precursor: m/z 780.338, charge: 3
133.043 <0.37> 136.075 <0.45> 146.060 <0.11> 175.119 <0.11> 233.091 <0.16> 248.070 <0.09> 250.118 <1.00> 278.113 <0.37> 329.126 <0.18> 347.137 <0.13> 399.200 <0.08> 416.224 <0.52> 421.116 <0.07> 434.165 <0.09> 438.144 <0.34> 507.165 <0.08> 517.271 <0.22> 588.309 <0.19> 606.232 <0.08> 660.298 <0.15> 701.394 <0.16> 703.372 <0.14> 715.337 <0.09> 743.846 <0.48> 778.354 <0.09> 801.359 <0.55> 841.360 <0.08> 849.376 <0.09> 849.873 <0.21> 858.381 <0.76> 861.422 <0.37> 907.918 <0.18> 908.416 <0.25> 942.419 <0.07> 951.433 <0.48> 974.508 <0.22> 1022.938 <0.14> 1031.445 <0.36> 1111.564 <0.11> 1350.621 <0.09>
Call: NYC(cam)SVNN(deam)GGC(cam)THLC(cam)LATPGSR (98%)
Modified residues: carbamidomethylation on C3, deamidation on N7, carbamidomethylation on C10 and carbamidomethylation on C14
Molecular formula: C93H147N31O34S3
Explained intensity: 91%
Organism: Homo sapiens
Residues the ladder does not order: N1-Y2, G9-T11, P18-S20
Fragment ions: {"y1": 175.119, "y4": 416.224, "y5": 517.271, "y6": 588.309, "y7": 701.394, "y8": 861.422, "y9": 974.508, "y10": 1111.564, "y13++": 715.337, "y14++": 743.846, "y15++": 801.359, "y16++": 858.381, "y17++": 907.918, "y18++": 951.433, "y19++": 1031.445, "b2": 278.113, "b3": 438.144, "y4-NH3": 399.200, "y16-H2O++": 849.376, "y16-NH3++": 849.873, "y18-H2O++": 942.419, "y19-NH3++": 1022.938, "b3-NH3": 421.116, "b4-H2O": 507.165, "b5-H2O": 606.232, "a2": 250.118, "internal-C(cam)S": 248.070, "internal-C(cam)SV-H2O": 329.126, "internal-C(cam)SV": 347.137, "imm C(cam)": 133.043, "imm Y": 136.075, "y17++ 13C": 908.416}

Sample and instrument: Sample origin: Homo sapiens. Sample details: fraction: 04. Fragment ions were generated by HCD.